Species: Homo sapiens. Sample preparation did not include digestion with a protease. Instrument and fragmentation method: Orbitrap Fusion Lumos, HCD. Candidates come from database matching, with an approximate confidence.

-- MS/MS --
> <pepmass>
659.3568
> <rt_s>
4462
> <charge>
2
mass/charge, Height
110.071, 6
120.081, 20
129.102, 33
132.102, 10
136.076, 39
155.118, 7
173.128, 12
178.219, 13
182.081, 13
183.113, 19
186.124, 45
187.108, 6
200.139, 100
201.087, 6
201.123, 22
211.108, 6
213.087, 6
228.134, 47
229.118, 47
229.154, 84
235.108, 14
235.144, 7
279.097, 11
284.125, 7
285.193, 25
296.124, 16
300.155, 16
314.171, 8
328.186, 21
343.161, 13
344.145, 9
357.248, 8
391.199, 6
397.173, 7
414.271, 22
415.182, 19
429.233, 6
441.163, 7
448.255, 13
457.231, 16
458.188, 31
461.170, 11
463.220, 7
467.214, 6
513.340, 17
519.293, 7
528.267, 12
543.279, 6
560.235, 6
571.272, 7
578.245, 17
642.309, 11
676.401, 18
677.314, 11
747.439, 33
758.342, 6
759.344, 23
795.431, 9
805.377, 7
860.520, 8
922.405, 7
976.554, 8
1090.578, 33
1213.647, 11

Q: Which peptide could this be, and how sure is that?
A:
#1 NLDDIAYVGKPL, 0.99

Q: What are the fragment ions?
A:
132.10: y1
136.08: imm Y
186.12: int. GK
200.14: a2
201.12: int. LD-CO
211.11: b2-NH3
228.13: b2
229.12: int. LD
229.15: y2
235.11: int. AY
285.19: int. VGK
300.16: int. DIA
343.16: b3
344.15: int. LDD
357.25: y3
391.20: int. AYVG
414.27: y4
415.18: int. DDIA
441.16: b4-NH3
448.26: int. YVGK
457.23: int. LDDI
458.19: b4
463.22: int. DIAY
513.34: y5
543.28: a5
571.27: b5
642.31: b6
676.40: y6
747.44: y7
805.38: b7
860.52: y8
1090.58: y10

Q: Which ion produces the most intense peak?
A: m/z 200.139 is labelled a2, which refers to the first 2 residues (NL), charge 1+, minus CO.